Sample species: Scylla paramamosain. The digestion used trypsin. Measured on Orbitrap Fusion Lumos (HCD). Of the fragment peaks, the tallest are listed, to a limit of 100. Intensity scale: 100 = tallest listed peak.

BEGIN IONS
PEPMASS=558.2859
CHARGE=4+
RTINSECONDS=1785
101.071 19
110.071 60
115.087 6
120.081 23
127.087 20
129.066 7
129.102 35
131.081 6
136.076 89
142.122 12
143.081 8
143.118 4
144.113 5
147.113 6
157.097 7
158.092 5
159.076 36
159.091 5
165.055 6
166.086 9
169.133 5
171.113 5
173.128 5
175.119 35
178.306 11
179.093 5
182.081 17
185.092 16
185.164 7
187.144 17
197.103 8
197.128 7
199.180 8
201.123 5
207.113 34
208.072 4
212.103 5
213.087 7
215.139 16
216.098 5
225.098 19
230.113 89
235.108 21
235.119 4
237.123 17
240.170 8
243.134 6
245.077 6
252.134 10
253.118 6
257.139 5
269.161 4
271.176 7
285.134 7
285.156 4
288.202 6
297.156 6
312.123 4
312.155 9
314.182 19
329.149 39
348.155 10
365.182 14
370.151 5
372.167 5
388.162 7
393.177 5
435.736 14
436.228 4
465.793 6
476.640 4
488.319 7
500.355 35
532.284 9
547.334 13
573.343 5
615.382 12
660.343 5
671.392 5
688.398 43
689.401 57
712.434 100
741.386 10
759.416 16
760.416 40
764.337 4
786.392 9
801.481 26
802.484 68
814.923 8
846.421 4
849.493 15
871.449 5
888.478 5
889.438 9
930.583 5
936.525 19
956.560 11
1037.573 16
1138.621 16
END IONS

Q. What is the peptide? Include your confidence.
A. ITYSHFGASQTTSHPDVIIR (confidence 99%)

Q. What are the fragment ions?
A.
101.07  imm. Q
110.07  imm. H
120.08  imm. F
136.08  imm. Y
158.09  y1-NH3
175.12  y1
187.14  a2
197.13  b2-H2O
215.14  b2
216.10  GAS internal
271.18  y2-NH3
288.20  y2
312.16  PDV internal
370.15  YSH-H2O internal
372.17  SHF internal
388.16  YSH internal
500.36  y4
615.38  y5
712.43  y6
741.39  y14++
814.92  y15++
849.49  y7
936.53  y8
1037.57  y9
1138.62  y10

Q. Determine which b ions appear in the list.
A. b2.

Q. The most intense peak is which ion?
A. mz=712.434; ion=y6; description=the last 6 residues (PDVIIR), charge 1+

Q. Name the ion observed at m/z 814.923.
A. The peak at m/z 814.923 is y15++: the last 15 residues (FGASQTTSHPDVIIR), charge 2+.

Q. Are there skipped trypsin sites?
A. Zero missed sites.